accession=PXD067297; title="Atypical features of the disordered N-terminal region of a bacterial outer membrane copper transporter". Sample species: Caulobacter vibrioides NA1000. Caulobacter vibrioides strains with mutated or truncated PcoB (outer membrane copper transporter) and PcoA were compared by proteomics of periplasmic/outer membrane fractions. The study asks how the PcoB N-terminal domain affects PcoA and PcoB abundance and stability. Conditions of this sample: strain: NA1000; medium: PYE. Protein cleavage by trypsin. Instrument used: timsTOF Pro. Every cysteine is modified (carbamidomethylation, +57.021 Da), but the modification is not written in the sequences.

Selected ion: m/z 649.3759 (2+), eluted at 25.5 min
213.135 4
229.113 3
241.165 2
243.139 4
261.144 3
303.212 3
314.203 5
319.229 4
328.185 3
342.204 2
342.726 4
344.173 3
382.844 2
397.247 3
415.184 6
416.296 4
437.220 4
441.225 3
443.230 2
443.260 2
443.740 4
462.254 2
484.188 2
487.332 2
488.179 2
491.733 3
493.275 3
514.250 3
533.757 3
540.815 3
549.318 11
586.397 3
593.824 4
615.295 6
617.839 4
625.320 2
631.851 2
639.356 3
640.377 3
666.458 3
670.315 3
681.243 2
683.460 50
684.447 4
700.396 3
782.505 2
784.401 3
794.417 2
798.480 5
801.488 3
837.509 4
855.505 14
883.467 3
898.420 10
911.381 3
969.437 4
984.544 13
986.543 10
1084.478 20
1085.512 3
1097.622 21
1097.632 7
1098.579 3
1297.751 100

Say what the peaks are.
y2 +KR	303.212
y3 +L	416.296
y4 +A	487.332
y5 +V	586.397
y6 +P	683.460
y7 +D	798.480
y8 +G	855.505
y9 +E	984.544
y10 +I	1097.632
y10(2+)	549.318
b3 +TVI	314.203
b6 +EGD	615.295
precursor-H2O(2+)	640.377
int. IEGD	415.184

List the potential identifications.
#1 TVIEGDPVALKR: 0.99
Probable second peptide in the scan: LVDADSAYDTVK, charge 2, m/z 648.82; its peaks: b3 328.185, y4 462.254, b5 514.250, y5 625.320, y10 1084.478